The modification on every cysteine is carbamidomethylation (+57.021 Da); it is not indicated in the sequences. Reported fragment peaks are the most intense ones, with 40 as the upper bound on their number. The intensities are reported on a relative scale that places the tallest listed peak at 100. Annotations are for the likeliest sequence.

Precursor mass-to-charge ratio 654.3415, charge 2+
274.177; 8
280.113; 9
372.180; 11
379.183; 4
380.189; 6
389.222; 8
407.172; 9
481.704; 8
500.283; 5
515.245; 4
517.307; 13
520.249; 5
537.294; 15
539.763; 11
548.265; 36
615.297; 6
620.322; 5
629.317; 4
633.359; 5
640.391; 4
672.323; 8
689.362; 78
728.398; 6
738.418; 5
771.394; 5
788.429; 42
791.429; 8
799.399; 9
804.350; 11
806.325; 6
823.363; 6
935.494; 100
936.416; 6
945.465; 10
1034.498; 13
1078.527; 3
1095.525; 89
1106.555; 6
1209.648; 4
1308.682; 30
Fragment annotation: 389.222 is y3, 407.172 is int(CFV), 500.283 is y4-NH3, 517.307 is y4, 520.249 is b4, 539.763 is y9-NH3^2+, 548.265 is y9^2+, 672.323 is y6-NH3, 689.362 is y6, 771.394 is y7-NH3, 788.429 is y7, 935.494 is y8, 1034.498 is b9, 1095.525 is y9
ID: VICFVGDKDVR (0.99)
PTMs: only the fixed ones
From protein: SWI/SNF-related matrix-associated actin-dependent regulator of chromatin subfamily A member 1 (Smarca1, Q6PGB8)
Order taken from the database: V1-I2, G6-D7, V10-R11

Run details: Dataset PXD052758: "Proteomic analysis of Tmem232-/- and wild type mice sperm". organism=Mus musculus. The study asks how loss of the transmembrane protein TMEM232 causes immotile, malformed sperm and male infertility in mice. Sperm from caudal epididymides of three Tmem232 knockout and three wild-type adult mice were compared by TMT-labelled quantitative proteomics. Conditions of this sample: material: sperm from caudal epididymis; time: 8 weeks old; multiplexed genotypes: Tmem232 knockout and wild type. Protease used: trypsin. Data were collected on timsTOF Pro. Peaks come from MaxQuant's processed lists, in which most multiply charged fragments are given as 1+.